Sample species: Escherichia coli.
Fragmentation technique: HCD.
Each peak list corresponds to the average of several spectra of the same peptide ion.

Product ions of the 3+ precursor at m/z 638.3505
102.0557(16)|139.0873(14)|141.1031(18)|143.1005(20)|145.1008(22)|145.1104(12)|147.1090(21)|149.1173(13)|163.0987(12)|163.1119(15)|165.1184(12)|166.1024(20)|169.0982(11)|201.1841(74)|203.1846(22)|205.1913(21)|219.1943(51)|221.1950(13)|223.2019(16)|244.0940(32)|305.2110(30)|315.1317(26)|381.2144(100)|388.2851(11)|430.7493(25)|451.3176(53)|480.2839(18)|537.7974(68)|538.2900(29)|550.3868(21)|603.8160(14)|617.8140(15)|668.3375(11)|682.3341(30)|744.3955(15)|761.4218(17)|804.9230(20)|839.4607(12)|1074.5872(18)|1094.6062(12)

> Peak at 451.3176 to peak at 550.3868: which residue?
For a gap of 99.0692, the match is valine (V), with residue mass 99.0684.

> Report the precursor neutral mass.
That works out to 1912.030 Da: (m/z − 1.00728) × 3.

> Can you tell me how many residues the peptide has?
Length: 11 residues.

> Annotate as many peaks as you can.
102.0557	E immonium
244.0940	int. QD
305.2110	tag ion
381.2144	b4++
430.7493	b5++
451.3176	y1
480.2839	b6++
537.7974	b7++
538.2900	b7++ M+1
550.3868	y2
617.8140	b8++
682.3341	b9++
744.3955	b4-NH3
761.4218	b4
839.4607	y4
1074.5872	b7

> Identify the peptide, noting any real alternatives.
(+304.21)-GRQDVVDC(+57.02)EVK(+304.21)
Confidence in the match: confident, 99%
Also possible: none found